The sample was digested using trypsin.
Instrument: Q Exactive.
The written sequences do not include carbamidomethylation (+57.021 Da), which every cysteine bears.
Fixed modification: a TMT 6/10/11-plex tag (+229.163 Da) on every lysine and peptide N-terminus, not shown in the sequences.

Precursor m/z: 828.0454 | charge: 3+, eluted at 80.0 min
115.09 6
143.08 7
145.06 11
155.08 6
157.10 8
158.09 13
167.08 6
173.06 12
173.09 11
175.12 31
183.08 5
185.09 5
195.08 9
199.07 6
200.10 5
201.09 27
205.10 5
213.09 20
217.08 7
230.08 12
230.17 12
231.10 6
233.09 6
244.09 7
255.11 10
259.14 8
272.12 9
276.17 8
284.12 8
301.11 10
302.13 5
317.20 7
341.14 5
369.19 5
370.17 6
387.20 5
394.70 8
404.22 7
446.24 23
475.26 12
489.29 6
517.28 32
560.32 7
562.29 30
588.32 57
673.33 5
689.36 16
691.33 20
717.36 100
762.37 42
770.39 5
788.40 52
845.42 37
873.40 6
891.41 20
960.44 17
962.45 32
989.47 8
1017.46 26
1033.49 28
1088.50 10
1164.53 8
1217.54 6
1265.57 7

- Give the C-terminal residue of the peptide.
  R, arginine.

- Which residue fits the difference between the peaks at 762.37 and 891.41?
  gap=129.04; residue=glutamate (E); residue mass=129.04

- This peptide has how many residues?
  A total of 23 residues.

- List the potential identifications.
  SEAAEAGN(+0.98)GAETMAAEAESAQTR
Confidence: 0.99

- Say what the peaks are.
  717.36: b5+, 588.32: b4+, 788.40: b6+, 762.37: y7+, 845.42: b7+, 962.45: y9+, 517.28: b3+, 175.12: y1+, 562.29: y5+, 1033.49: y10+, 201.09: internal-EA, 1017.46: b9+, 446.24: b2+, 691.33: y6+, 213.09: internal-ET-H2O, 891.41: y8+, 960.44: b8+, 689.36: a5+, 158.09: y1-NH3+, 173.06: internal-GN(+0.98), 230.17: intact tag, 475.26: y4+, 230.08: internal-GN(+0.98)G, 145.06: internal-GN(+0.98)-CO, 173.09: internal-EA-CO, 301.11: internal-AGN(+0.98)G, 1088.50: b10+, 272.12: internal-EAA, 1164.53: y11+, 284.12: internal-AET-H2O, 259.14: y2-NH3+, 276.17: y2+, 989.47: a9+, 244.09: internal-AGN(+0.98), 404.22: y3+, 217.08: internal-ES, 143.08: internal-AA, 317.20: b1+, 1265.57: y12+, 560.32: a4+, 233.09: internal-TM, 231.10: internal-ET, 873.40: y8-H2O+, 1217.54: b11+, 199.07: internal-ES-H2O, 115.09: internal-AA-CO, 489.29: a3+, 205.10: internal-TM-CO, 200.10: internal-AQ, 770.39: b6-H2O+, 387.20: y3-NH3+, 302.13: internal-AET, 183.08: internal-EA-H2O, 673.33: y6-H2O+

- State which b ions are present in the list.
  b1, b2, b3, b4, b5, b6, b7, b8, b9, b10 and b11.

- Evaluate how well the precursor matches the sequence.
  Calculation gives m/z 828.0449, hence an error of +0.6 ppm.